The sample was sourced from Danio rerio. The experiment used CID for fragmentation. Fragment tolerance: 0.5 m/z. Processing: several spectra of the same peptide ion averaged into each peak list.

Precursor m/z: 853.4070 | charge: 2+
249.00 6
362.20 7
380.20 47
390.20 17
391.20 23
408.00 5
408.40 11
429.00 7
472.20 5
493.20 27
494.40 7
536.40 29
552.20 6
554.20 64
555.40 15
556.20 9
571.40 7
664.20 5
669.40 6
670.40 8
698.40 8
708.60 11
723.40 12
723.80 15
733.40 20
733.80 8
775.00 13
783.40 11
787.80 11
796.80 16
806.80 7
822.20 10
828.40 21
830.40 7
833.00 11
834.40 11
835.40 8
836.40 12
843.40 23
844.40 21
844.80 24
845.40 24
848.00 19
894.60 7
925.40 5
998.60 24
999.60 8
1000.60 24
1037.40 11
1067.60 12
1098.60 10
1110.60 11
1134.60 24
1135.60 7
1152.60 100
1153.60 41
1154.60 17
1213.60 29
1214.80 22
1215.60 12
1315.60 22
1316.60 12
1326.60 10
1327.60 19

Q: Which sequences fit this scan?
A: [Acetyl]-AEHLSQSELDYPFK
P(correct): 0.99

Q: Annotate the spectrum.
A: 362.20 -> b3-H2O, 380.20 -> b3, 391.20 -> y3, 493.20 -> b4, 494.40 -> b4 13C, 536.40 -> y4-H2O, 552.20 -> a5, 554.20 -> y4, 664.20 -> y11^2, 669.40 -> y5, 708.60 -> b6, 894.60 -> y7-NH3, 998.60 -> y8, 999.60 -> y8 13C, 1037.40 -> b9, 1134.60 -> b10-H2O, 1152.60 -> b10, 1153.60 -> b10 13C, 1213.60 -> y10, 1315.60 -> b11, 1316.60 -> b11 13C, 1326.60 -> y11

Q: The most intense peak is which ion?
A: Peak at m/z 1152.60, assigned b10: the first 10 residues (AEHLSQSELD), charge 1+.

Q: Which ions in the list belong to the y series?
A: y3, y4, y5, y8, y10 and y11.

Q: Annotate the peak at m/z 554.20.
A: m/z: 554.20 | Ion: y4 | Description: the last 4 residues (YPFK), charge 1+

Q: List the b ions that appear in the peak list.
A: b3, b4, b6, b9, b10 and b11.